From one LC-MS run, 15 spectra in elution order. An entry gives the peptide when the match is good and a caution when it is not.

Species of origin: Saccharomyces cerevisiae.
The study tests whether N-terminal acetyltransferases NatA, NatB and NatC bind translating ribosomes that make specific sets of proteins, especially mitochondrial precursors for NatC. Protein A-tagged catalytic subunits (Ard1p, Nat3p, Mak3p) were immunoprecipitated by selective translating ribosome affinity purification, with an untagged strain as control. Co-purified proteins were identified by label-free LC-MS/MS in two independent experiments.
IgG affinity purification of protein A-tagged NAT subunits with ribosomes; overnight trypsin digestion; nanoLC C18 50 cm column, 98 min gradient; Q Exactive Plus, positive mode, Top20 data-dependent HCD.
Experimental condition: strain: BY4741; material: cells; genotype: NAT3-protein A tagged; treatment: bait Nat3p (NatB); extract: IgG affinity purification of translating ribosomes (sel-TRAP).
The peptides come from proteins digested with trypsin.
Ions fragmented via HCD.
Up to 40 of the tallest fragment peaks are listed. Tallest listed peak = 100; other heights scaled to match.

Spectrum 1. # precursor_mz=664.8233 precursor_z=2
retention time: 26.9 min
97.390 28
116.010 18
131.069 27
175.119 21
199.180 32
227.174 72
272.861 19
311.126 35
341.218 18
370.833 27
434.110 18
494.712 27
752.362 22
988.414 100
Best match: LLNPEEDDANAK
P(correct): 40%
Ion assignments:
m/z 199.180: a2
m/z 227.174: b2
m/z 341.218: b3
m/z 494.712: y9++
m/z 988.414: y9

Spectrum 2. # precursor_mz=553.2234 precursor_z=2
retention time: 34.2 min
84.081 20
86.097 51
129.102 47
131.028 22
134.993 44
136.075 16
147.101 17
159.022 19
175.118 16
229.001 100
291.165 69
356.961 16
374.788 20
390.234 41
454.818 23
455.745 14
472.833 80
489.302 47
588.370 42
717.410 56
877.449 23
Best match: no reliable match

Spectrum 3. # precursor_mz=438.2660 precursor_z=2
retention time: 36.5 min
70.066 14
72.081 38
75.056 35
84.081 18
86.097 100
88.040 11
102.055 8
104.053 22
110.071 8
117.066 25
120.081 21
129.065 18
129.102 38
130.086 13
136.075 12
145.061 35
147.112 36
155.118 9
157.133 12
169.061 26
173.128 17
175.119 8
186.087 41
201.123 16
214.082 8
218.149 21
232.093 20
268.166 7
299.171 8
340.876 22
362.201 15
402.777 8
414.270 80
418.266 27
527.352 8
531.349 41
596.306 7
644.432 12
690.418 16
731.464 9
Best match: no peptide assigned

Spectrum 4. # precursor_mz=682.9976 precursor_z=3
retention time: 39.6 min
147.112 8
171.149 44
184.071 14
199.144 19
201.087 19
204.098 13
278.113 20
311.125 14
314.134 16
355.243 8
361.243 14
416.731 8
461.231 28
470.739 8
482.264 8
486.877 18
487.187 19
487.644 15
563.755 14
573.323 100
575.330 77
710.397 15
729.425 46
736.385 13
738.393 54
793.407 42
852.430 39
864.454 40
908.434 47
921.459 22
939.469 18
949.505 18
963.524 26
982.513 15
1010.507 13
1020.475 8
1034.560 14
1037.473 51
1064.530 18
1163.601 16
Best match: RVVGYYNSAEDGYPDTLK
P(correct): 99%
Intensity explained: 69% | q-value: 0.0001
Ion assignments:
m/z 147.112: y1
m/z 171.149: int VV-CO
m/z 199.144: int VV
m/z 201.087: int AE
m/z 278.113: int YN
m/z 314.134: int PDT
m/z 355.243: b3
m/z 361.243: y3
m/z 461.231: b8-H2O++
m/z 573.323: y5
m/z 575.330: b5
m/z 710.397: a6
m/z 736.385: y6
m/z 738.393: b6
m/z 793.407: y7
m/z 852.430: b7
m/z 908.434: y8
m/z 921.459: b8-H2O
m/z 939.469: b8
m/z 982.513: a9
m/z 1010.507: b9
m/z 1037.473: y9

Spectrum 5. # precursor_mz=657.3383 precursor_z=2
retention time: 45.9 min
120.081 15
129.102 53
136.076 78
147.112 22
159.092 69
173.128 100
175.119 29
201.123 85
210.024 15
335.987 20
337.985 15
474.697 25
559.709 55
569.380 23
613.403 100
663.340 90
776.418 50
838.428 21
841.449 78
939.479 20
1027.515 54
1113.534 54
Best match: SLSSYLSNVSTR
P(correct): 90%
Intensity explained: 47% | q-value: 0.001
Ion assignments:
m/z 136.076: immonium Y
m/z 173.128: a2
m/z 175.119: y1
m/z 201.123: b2
m/z 663.340: y6
m/z 776.418: y7
m/z 939.479: y8
m/z 1113.534: y10

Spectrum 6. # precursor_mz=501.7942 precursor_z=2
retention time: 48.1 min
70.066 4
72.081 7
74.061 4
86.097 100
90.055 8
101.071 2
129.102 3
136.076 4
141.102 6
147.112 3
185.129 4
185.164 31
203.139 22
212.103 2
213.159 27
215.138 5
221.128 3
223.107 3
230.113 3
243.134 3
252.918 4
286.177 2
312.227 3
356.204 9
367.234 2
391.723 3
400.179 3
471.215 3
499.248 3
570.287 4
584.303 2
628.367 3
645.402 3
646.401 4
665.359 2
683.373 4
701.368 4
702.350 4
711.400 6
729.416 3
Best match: LVVSTQTALA
P(correct): 80%
Ion assignments:
m/z 72.081: immonium V
m/z 74.061: immonium T
m/z 86.097: immonium L/I
m/z 90.055: y1
m/z 101.071: immonium Q
m/z 185.129: y2-H2O
m/z 185.164: a2
m/z 203.139: y2
m/z 212.103: int TQ-H2O
m/z 213.159: b2
m/z 230.113: int TQ
m/z 286.177: int VVS
m/z 312.227: b3
m/z 628.367: b6
m/z 711.400: b7-H2O
m/z 729.416: b7

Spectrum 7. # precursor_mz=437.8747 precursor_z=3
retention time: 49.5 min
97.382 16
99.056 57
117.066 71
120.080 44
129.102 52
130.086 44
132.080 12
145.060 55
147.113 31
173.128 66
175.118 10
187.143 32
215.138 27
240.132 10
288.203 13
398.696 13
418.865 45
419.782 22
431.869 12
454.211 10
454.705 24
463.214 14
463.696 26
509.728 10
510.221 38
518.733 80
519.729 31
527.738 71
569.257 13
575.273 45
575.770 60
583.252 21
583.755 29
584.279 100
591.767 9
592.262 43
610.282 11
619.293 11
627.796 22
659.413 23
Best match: none found

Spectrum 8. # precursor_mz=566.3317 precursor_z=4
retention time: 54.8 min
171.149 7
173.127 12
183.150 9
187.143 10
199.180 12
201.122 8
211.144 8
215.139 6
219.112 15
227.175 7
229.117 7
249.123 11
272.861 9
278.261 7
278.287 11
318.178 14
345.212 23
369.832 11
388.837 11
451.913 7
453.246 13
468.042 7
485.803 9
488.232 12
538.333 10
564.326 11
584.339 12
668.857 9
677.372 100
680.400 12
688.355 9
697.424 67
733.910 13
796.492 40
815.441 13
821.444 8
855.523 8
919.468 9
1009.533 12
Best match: KVELNIVLPELRPVETSPTK
P(correct): 90%
Intensity explained: 55% | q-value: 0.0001
Ion assignments:
m/z 201.122: int VE-CO
m/z 211.144: b2-NH3
m/z 229.117: int VE
m/z 345.212: y3
m/z 451.913: y12+++
m/z 564.326: y10++
m/z 584.339: b5
m/z 668.857: y12-NH3++
m/z 677.372: y12++
m/z 680.400: b6-NH3
m/z 697.424: b6
m/z 733.910: y13++
m/z 796.492: b7

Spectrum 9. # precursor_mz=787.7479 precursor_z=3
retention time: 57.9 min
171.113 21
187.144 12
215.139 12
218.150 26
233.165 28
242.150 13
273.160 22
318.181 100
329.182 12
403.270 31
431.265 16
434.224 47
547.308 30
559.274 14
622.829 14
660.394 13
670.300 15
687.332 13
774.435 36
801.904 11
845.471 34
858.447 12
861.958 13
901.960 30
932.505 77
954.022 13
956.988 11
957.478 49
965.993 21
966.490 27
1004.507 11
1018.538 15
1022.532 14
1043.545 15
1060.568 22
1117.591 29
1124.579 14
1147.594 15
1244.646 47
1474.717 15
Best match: no confident match

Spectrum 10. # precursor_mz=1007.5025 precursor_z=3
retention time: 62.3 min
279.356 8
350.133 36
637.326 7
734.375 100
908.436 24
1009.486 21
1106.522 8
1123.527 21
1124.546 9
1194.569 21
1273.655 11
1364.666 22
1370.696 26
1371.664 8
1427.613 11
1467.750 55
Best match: DKPIELLNEEEFQAGLANTSANSSSSLR
P(correct): 60%
Ion assignments:
m/z 908.436: y9
m/z 1009.486: y10
m/z 1106.522: y21++
m/z 1123.527: y11
m/z 1194.569: y12
m/z 1364.666: y14

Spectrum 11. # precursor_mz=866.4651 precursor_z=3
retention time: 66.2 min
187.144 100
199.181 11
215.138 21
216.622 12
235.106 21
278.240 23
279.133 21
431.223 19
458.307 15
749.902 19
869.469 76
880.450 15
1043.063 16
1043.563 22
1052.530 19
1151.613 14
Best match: unidentified

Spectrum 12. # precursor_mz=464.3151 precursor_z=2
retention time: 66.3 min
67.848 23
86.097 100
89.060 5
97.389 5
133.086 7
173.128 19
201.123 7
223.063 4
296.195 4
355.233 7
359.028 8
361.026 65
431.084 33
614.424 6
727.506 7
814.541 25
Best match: ISILQLLK
P(correct): 40%
Lower-ranked matches: LSIIQIIK (40%)
The I/L forms fit the peaks equally well.
Ion assignments under the best match:
m/z 86.097: immonium L/I
m/z 173.128: a2
m/z 201.123: b2
m/z 296.195: b3-H2O
m/z 355.233: int ILQ
m/z 614.424: y5
m/z 727.506: y6
m/z 814.541: y7

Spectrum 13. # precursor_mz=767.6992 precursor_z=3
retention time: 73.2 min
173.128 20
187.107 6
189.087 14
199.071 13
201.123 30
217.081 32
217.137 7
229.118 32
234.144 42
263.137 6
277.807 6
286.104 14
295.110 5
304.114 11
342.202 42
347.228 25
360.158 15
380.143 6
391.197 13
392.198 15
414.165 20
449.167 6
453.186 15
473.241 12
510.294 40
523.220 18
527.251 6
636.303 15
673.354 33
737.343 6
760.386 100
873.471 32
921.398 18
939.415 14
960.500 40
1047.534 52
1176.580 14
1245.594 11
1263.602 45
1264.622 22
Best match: LDIMYTDSVSESSLSYYLSK
P(correct): 99%
Intensity explained: 87% | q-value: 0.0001
Ion assignments:
m/z 187.107: int SV
m/z 189.087: int TD-CO
m/z 199.071: int TD-H2O
m/z 201.123: a2
m/z 217.081: int TD
m/z 229.118: b2
m/z 234.144: y2
m/z 286.104: int TDS-H2O
m/z 295.110: int MY
m/z 304.114: int TDS
m/z 342.202: b3
m/z 347.228: y3
m/z 360.158: int DIM
m/z 380.143: int YTD
m/z 414.165: int SYY
m/z 473.241: b4
m/z 510.294: y4
m/z 523.220: int DIMY
m/z 527.251: int LSYY
m/z 636.303: b5
m/z 673.354: y5
m/z 760.386: y6
m/z 873.471: y7
m/z 921.398: b8-H2O
m/z 939.415: b8
m/z 960.500: y8
m/z 1047.534: y9
m/z 1176.580: y10
m/z 1245.594: y11-H2O
m/z 1263.602: y11

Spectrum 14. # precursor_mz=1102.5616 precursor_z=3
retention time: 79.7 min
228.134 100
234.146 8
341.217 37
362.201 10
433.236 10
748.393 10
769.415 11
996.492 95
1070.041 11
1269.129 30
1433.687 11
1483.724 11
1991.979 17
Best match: NIINSNIGPMLFPPNHLDINVEDIMAAQSK
P(correct): 90%
Intensity explained: 97% | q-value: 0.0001
Ion assignments:
m/z 228.134: b2
m/z 234.146: y2
m/z 341.217: b3
m/z 362.201: y3
m/z 433.236: y4
m/z 748.393: y7
m/z 769.415: b7
m/z 996.492: y18++
m/z 1070.041: y19++
m/z 1269.129: y23++
m/z 1433.687: y13
m/z 1991.979: y18

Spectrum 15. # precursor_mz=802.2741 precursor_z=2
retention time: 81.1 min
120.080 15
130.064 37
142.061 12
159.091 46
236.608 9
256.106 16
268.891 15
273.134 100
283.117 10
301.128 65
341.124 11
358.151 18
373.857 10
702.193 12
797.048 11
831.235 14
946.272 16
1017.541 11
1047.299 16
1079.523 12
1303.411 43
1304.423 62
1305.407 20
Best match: unassigned